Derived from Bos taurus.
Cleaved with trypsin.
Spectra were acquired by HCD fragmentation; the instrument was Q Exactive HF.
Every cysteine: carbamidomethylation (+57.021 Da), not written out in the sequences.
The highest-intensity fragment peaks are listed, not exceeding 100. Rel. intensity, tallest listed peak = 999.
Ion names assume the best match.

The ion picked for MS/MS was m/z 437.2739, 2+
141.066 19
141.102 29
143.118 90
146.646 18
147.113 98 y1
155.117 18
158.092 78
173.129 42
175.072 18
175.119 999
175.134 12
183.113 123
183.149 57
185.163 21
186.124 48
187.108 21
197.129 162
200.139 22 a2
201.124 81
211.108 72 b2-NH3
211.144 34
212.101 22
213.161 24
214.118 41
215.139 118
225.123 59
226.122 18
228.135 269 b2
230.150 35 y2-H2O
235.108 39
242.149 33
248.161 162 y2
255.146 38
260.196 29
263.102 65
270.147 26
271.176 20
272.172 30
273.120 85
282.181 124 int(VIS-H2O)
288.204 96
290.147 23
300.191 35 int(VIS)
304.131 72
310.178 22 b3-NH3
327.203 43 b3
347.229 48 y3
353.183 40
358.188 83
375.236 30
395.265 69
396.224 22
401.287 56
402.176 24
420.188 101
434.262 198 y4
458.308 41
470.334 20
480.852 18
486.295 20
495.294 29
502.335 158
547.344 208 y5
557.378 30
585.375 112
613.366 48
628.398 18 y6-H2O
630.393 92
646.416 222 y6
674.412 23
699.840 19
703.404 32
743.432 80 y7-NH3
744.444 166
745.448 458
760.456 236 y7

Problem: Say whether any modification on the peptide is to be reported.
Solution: No modification to report.

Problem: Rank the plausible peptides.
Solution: INVISVTK
Estimated probability: 0.99

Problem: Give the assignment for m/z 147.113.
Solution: Ion: y1. m/z: 147.113. Corresponds to the last residue (K), charge 1+.

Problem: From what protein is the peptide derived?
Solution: Eukaryotic translation initiation factor 2A (EIF2A, A0AAA9SB04), residues 59 to 66.